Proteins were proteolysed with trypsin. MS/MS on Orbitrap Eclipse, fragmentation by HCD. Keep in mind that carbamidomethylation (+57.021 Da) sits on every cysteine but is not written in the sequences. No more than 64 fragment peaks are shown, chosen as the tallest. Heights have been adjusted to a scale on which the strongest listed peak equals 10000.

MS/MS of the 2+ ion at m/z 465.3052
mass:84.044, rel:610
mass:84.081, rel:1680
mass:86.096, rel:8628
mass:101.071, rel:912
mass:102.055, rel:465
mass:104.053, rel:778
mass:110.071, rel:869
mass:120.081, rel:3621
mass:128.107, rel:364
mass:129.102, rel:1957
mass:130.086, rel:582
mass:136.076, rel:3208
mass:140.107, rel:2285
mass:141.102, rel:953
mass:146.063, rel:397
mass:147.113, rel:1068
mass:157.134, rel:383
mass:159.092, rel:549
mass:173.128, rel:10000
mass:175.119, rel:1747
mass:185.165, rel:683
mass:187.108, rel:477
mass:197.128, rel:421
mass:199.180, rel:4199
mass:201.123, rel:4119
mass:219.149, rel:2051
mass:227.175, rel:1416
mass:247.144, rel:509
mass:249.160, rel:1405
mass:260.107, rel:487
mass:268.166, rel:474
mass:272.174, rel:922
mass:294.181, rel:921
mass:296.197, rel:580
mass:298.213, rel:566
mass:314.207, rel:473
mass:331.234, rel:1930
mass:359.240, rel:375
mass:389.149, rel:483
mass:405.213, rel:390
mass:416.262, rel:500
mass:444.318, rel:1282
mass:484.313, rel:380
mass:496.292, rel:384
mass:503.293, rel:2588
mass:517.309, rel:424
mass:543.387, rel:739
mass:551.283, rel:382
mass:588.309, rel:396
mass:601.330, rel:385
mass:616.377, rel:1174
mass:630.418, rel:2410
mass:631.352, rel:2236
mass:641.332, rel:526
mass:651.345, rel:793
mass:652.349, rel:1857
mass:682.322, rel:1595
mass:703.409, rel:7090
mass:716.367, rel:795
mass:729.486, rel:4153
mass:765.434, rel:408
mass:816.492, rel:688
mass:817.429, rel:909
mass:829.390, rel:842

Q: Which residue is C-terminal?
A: Lysine (K).

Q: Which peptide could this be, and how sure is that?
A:
1. TVVSVLK(prop)K: 90%

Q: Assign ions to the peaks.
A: {"147.11": "y1 +K", "331.23": "y2 +K(prop)", "444.32": "y3 +L", "543.39": "y4 +V", "630.42": "y5 +S", "729.49": "y6 +V", "201.12": "b2 +TV", "129.10": "y1-H2O", "130.09": "y1-NH3", "314.21": "y2-NH3", "173.13": "a2", "484.31": "internal SVLK(prop)", "84.08": "immonium K-NH3", "86.10": "immonium L/I"}

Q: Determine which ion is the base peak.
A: At m/z 173.128: a2, corresponding to the first 2 residues (TV), charge 1+, minus CO.

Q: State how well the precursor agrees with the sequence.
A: m/z calculated: 465.3051. Resulting error: +0.1 ppm.

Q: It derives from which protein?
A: Polypeptide N-acetylgalactosaminyltransferase 2 (GALNT2, Q10471, Homo sapiens), residues 155 to 162.

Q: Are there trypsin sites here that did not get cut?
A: No, none.